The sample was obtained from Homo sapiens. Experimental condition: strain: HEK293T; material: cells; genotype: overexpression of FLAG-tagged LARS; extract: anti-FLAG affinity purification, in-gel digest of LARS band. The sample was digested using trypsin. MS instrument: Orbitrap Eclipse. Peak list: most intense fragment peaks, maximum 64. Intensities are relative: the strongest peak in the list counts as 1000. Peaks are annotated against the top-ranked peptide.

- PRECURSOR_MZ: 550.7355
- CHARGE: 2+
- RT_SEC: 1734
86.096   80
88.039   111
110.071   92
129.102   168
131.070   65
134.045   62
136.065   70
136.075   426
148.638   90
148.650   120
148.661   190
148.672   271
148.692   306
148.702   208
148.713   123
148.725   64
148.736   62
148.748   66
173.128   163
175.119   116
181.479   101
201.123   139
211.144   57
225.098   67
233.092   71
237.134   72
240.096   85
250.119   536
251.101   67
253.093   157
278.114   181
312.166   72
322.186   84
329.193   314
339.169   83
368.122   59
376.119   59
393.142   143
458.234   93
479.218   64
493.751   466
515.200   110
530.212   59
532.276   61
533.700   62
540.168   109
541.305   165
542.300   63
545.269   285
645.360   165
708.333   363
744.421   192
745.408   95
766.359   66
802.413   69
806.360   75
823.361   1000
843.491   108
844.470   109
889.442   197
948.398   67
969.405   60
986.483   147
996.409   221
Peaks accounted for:
y1: 175.119
y3: 329.193
y4: 458.234
y5: 545.269
y6: 708.333
y7: 823.361
b2: 278.114
b3: 393.142
y3-NH3: 312.166
y8-NH3: 969.405
b3-NH3: 376.119
a2: 250.119
Imm-D: 88.039
Imm-Y: 136.075
Peptide matches:
* NYDYSEPGR, probability 99%
Elemental formula: C47H65N13O18 | Intensity explained: 39% | Bond coverage: 6 of 8 | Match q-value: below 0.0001 | Protein match: Ubiquitin carboxyl-terminal hydrolase 15 (USP15, Q9Y4E8) | Residues: 273-281 | Species: Homo sapiens